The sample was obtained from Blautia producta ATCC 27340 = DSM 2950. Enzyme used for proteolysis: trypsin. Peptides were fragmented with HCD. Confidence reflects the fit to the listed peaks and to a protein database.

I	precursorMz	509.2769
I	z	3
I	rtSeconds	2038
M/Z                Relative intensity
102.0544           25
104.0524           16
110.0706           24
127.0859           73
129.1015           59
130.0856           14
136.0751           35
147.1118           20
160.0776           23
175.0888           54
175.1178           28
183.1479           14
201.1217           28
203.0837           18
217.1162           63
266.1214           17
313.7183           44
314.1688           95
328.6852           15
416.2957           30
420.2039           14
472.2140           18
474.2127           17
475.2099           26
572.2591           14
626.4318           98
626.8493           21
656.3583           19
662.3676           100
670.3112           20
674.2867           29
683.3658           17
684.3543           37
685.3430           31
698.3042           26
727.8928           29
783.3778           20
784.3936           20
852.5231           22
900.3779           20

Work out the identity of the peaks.
175.1178 y1 +R, 416.2957 y3 +LK, 626.4318 y5 +PI, 313.7183 y5++, 852.5231 y7 +PE, 626.8493 y10++ +ERD, 662.3676 y11++ +A, 727.8928 y12++ +M, 203.0837 b2 +AM, 674.2867 b6, 900.3779 b8 +PE, 175.0888 a2, 472.2140 internal-AERD, 102.0544 imm(E), 104.0524 imm(M)

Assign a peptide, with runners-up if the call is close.
AMAERDPEPILKR
Reliability: high, 99%
Also possible: none close